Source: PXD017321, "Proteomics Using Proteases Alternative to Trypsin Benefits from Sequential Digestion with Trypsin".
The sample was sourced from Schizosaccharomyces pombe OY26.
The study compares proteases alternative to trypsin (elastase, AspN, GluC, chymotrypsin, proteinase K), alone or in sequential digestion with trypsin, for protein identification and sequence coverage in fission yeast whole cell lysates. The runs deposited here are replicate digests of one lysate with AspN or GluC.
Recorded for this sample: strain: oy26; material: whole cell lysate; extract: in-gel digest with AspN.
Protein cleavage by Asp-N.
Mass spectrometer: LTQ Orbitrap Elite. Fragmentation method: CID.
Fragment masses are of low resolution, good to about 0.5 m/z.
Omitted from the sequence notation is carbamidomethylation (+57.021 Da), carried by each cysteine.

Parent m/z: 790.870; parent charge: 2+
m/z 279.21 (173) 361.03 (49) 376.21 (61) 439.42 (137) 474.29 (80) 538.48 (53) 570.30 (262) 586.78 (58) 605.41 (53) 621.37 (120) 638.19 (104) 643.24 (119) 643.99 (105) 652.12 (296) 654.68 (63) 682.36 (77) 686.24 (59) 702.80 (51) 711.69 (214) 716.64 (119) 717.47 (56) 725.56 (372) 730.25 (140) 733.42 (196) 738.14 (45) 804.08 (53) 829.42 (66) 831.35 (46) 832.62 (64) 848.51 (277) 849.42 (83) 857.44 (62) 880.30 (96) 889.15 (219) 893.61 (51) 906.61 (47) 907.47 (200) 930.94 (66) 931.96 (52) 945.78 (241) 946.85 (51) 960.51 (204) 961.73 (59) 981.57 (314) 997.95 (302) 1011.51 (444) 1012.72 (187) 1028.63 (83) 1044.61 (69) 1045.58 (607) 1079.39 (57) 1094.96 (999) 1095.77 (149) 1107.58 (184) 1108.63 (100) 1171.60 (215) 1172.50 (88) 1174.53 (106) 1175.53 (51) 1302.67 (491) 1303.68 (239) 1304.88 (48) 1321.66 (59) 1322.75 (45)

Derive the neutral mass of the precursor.
The calculation (m/z − 1.00728) × 2 returns 1579.725 Da.

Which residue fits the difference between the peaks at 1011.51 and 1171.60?
It works out to 160.09, which fits cysteine (C) with carbamidomethylation (residue mass 160.03).

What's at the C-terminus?
L/I (leucine or isoleucine).

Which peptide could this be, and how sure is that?
DMNLFKVYCMFL
Probability correct: 99%

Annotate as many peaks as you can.
279.21 y2, 361.03 b3, 474.29 b4, 570.30 y4, 621.37 b5, 652.12 b10 2+, 725.56 b11 2+, 733.42 y5 or y11 2+, 848.51 b7, 849.42 b7 iso1, 960.51 y7, 1011.51 b8, 1107.58 y8, 1108.63 y8 iso1, 1171.60 b9, 1172.50 b9 iso1, 1302.67 b10, 1303.68 b10 iso1